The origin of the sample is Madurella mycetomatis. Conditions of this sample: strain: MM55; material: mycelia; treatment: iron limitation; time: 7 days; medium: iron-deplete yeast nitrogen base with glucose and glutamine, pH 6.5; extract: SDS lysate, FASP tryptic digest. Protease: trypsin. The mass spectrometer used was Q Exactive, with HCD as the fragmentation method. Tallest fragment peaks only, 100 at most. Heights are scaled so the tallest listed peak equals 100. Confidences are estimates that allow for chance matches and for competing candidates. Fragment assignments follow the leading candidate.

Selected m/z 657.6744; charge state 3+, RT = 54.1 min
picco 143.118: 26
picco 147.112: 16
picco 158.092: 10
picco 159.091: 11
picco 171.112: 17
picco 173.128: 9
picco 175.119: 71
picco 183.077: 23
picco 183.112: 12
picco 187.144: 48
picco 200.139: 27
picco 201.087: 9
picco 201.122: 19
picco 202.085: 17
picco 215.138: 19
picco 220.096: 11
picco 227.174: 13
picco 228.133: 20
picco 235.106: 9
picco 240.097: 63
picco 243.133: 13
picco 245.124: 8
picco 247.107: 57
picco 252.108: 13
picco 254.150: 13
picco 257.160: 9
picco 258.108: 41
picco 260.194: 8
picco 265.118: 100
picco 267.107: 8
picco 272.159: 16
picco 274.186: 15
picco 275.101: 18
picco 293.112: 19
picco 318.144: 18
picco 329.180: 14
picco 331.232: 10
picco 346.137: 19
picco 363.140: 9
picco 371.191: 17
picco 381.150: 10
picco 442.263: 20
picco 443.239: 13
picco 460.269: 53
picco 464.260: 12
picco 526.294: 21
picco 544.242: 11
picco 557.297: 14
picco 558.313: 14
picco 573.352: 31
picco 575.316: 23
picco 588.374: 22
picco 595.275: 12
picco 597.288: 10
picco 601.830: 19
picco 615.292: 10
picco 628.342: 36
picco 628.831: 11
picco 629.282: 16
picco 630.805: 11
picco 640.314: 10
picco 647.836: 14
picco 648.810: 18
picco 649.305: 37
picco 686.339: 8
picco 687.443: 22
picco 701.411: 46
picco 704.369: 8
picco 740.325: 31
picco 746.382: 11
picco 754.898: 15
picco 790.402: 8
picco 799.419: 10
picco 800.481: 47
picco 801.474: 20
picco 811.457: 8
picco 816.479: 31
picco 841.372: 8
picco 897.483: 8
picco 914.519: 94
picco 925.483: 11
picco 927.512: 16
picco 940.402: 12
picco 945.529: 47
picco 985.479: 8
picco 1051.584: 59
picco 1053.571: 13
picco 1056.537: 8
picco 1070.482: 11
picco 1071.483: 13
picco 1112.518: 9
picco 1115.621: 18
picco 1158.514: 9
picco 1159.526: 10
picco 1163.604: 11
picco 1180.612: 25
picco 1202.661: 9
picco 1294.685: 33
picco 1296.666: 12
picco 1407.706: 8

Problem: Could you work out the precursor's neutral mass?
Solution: Multiplying (m/z − 1.00728) by 3 gives a neutral mass of 1970.001 Da.

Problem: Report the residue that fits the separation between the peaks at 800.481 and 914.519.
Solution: The match is asparagine (N): gap 114.038, residue mass 114.043.

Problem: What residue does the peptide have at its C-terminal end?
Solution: R, that is, arginine.

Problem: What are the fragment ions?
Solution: 175.119 -> y1, 274.186 -> y2, 460.269 -> y3, 573.352 -> y4, 701.411 -> y5, 800.481 -> y6, 914.519 -> y7, 1051.584 -> y8, 526.294 -> y8^2+, 1180.612 -> y9, 1294.685 -> y10, 647.836 -> y10^2+, 704.369 -> y11^2+, 754.898 -> y12^2+, 293.112 -> b2, 158.092 -> y1-NH3, 257.160 -> y2-NH3, 443.239 -> y3-NH3, 897.483 -> y7-NH3, 1163.604 -> y9-NH3, 746.382 -> y12-NH3^2+, 275.101 -> b2-H2O, 346.137 -> b3-H2O, 265.118 -> a2, 254.150 -> int(AVT-H2O), 272.159 -> int(AVT), 329.180 -> int(TLN), 363.140 -> int(NEH-H2O), 381.150 -> int(NEH), 159.091 -> imm W

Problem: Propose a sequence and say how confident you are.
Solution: EYAVTLNEHNVQIWVR 99%

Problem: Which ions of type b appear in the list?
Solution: b2.

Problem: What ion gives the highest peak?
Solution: m/z 265.118 corresponds to a2, i.e. the first 2 residues (EY), charge 1+, minus CO.